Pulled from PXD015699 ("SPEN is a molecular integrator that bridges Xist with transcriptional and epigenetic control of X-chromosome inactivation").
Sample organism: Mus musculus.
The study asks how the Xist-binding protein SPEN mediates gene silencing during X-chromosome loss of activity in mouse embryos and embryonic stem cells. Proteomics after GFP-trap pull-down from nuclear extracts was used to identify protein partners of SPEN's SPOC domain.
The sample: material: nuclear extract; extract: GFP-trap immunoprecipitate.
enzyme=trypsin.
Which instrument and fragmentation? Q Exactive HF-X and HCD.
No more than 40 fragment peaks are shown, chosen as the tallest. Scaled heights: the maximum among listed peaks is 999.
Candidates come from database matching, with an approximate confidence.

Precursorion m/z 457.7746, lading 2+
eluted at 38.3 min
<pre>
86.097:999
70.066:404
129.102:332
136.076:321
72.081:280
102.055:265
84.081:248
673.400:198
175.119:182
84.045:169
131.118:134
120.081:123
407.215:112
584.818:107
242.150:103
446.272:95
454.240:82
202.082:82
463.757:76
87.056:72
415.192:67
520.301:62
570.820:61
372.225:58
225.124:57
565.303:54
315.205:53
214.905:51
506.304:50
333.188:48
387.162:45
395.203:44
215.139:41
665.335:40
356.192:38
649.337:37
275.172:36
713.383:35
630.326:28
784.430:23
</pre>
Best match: LQNIIASR
Estimated probability: 98%
Elemental formula: C39H71N13O12; Precursor mass error: +0.1 ppm; Bond coverage: 5 of 7; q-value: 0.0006; Protein: Afadin- and alpha-actinin-binding protein (Ssx2ip, Q8VC66); Neutral mass: 913.535 Da; Stretches of unproven order: L1-Q2, A6-S7
Annotation: 84.045 is Q-NH3 immonium; 86.097 is L/I immonium; 87.056 is N immonium; 175.119 is y1+; 225.124 is b2-NH3+; 242.150 is b2+; 333.188 is y3+; 356.192 is b3+; 446.272 is y4+; 673.400 is y6+; 784.430 is y7-NH3+